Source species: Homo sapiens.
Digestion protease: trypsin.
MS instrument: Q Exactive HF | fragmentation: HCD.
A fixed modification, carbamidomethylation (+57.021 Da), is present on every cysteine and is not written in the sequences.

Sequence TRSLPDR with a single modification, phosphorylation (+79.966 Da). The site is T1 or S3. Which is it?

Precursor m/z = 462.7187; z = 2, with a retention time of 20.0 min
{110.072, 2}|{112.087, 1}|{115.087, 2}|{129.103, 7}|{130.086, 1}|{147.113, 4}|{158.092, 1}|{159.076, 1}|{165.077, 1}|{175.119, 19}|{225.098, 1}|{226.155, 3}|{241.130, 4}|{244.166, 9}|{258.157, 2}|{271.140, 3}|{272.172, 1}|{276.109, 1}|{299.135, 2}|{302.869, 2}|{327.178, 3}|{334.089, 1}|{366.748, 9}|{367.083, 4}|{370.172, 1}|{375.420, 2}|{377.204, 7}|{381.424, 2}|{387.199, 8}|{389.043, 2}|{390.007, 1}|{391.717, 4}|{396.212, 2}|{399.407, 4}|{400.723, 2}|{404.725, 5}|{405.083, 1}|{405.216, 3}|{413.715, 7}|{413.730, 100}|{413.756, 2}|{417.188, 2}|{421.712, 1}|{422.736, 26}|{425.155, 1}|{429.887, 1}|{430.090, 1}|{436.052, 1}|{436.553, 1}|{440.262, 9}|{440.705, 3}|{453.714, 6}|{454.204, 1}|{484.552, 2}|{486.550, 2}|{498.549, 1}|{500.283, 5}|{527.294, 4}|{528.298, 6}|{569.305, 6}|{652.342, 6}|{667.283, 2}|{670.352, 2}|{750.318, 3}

The location is S3: TRS[Phospho]LPDR. b2+ at 258.157 and y5+ at 667.283 will fit S3 but will not fit T1.

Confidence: probable, 95%
Assignments: y1+ 175.119; y3+ 387.199; y4+ 500.283; y5+ 667.283; b2+ 258.157; b3+ 425.155; b6+ 750.318; y1-NH3+ 158.092; y3-NH3+ 370.172; y5-H3PO4+ 569.305; b2-NH3+ 241.130; b3-H3PO4+ 327.178; b4-H3PO4+ 440.262; b6-H3PO4+ 652.342; precursor-H3PO4++ 413.730; precursor-H2O++ 453.714; precursor-NH3++ 454.204; immonium R-NH3 112.087